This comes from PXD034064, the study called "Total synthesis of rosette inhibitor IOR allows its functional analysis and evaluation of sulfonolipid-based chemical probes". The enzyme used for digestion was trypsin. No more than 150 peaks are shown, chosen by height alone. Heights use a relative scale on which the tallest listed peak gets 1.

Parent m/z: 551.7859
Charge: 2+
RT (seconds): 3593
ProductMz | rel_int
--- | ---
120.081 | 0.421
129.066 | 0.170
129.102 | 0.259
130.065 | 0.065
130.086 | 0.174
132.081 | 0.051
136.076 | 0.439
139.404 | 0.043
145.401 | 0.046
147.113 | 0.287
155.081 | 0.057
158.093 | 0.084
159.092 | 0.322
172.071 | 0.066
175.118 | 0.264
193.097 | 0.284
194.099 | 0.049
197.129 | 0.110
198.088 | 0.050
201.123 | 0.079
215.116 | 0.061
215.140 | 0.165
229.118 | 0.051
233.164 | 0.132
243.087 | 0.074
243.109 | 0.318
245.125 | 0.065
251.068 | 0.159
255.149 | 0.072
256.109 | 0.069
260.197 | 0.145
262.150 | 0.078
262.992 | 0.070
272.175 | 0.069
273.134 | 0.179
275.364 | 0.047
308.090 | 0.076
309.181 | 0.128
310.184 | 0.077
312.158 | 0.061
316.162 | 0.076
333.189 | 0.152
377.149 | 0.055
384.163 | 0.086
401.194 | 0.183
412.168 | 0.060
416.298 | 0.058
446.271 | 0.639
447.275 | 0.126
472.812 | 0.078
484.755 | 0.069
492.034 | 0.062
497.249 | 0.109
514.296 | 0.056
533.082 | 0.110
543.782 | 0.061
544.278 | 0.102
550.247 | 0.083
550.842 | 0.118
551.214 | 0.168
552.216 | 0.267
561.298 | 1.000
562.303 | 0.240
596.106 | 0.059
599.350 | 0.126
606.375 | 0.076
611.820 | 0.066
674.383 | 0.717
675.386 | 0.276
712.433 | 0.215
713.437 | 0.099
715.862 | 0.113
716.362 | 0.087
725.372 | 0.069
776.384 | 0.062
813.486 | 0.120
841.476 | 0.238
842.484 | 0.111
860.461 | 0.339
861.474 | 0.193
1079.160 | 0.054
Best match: AGNWIDLASR
ID confidence: near certain, 99%
PTMs: none | Chemical formula: C48H75N15O15 | Theoretical neutral mass: 1101.5567 Da | Mass error: +0.5 ppm | Backbone bonds with an ion: 8 of 9 | Source protein: U3 small nucleolar RNA-associated protein 22 (PTSG_03712, F2U6D3) | Location: 647-656
Matched peaks:
b2	129.07
y1-NH3	158.09
imm. W	159.09
int GN	172.07
y1	175.12
int ID-CO	201.12
a3	215.12
int ID	229.12
b3	243.11
y2-NH3	245.13
y2	262.15
y3-NH3	316.16
y3	333.19
y4	446.27
y4 13C	447.28
y5	561.30
y5 13C	562.30
y6	674.38
y6 13C	675.39
y7	860.46